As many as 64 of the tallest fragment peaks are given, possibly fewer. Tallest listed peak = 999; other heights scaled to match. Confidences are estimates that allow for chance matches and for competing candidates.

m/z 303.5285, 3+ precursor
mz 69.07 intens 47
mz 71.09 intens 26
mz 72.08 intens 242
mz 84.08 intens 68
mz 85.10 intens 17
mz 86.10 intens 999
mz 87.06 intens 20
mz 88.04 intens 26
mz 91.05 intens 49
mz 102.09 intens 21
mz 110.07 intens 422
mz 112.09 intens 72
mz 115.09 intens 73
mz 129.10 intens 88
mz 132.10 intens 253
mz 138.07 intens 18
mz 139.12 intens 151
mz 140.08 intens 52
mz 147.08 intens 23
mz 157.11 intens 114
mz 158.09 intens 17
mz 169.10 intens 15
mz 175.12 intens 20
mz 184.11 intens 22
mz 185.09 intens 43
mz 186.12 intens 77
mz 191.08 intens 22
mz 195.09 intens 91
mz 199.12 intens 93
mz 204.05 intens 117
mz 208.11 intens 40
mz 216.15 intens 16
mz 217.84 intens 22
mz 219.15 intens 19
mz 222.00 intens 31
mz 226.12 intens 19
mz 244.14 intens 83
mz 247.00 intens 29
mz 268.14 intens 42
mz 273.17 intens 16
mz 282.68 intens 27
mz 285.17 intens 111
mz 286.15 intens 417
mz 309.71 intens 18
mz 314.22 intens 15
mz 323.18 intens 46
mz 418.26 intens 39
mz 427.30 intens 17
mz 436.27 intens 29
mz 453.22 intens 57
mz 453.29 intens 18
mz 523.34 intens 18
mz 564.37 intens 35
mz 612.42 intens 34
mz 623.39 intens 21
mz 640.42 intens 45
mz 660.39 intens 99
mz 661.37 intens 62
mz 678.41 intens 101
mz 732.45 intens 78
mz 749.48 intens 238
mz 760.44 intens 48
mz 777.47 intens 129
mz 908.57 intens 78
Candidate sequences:
- HGKIKNVI (confidence 98%)
Elemental formula: C41H73N13O10 | Precursor mass error: +3.7 ppm | Matched intensity: 58% | Bond coverage: 6 of 7 | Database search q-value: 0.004 | Organism: Homo sapiens | Neutral mass: 907.564 Da | Stretches of unproven order: H1-G2
Fragment annotation: 86.10 immonium L/I | 110.07 immonium H | 132.10 y1 | 72.08 immonium V | 749.48 a7 | 777.47 b7 | 678.41 b6 | 660.39 b6-H2O | 195.09 b2 | 908.57 parent | 186.12 internal GK | 84.08 immonium K-NH3 | 661.37 b6-NH3 | 760.44 b7-NH3 | 323.18 b3 | 418.26 b4-H2O | 564.37 b5 | 436.27 b4 | 282.68 b5++ | 87.06 immonium N | 427.30 internal GKIK

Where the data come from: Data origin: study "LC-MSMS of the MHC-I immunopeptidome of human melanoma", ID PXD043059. The sample was taken from Homo sapiens. The sample: extract: MHC class I immunoprecipitated peptides. The peptides were measured without protease digestion. Source instrument: orbitrap.